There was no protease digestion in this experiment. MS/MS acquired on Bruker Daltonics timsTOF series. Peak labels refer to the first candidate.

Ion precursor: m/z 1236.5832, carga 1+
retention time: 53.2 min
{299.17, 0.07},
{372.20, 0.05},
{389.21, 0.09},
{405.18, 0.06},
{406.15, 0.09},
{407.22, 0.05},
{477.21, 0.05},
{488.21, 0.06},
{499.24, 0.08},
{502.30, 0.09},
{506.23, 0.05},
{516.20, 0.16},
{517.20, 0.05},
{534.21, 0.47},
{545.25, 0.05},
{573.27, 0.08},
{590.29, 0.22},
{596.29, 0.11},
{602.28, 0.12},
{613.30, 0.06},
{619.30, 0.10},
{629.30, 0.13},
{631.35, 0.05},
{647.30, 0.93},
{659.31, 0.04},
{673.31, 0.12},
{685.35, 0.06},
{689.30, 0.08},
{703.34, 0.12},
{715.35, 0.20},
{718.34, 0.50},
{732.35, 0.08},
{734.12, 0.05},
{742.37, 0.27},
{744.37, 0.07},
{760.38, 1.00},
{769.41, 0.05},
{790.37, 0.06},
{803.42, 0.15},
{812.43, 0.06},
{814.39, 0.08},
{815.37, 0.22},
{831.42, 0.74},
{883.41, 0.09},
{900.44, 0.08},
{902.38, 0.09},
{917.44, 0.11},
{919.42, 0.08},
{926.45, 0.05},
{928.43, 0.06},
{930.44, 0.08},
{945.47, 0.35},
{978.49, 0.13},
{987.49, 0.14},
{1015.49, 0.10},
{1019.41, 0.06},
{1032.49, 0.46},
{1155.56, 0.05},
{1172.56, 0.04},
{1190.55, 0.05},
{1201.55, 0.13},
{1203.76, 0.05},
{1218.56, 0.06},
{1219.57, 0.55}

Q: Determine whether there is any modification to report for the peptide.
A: No, none to report.

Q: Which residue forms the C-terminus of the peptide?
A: W, that is, tryptophan.

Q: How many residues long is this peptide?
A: 10 residues.

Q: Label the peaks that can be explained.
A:
- y4, 477.21
- y5 +L, 590.29
- y8 +FQI, 978.49
- b3 +EEF, 406.15
- b4 +Q, 534.21
- b5 +I, 647.30
- b6 +L, 760.38
- b7 +A, 831.42
- b8 +N, 945.47
- b9 +S, 1032.49
- y5-NH3, 573.27
- y6-H2O, 685.35
- b5-H2O, 629.30
- b6-H2O, 742.37
- b7-NH3, 814.39
- b8-NH3, 928.43
- a5, 619.30
- a7, 803.42
- precursor-H2O, 1218.56
- precursor-NH3, 1219.57
- internal LAN, 299.17
- internal FQI, 389.21
- internal EFQ, 405.18
- internal FQIL, 502.30

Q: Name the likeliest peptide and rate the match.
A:
#1 EEFQILANSW (99%)

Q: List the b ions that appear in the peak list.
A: b3, b4, b5, b6, b7, b8 and b9.

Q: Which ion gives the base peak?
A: m/z 760.38 corresponds to b6, i.e. the first 6 residues (EEFQIL), charge 1+.

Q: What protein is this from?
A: Dolichyl-diphosphooligosaccharide--protein glycosyltransferase subunit MAGT1 (MAGT1, Q9H0U3), residues 95 to 104.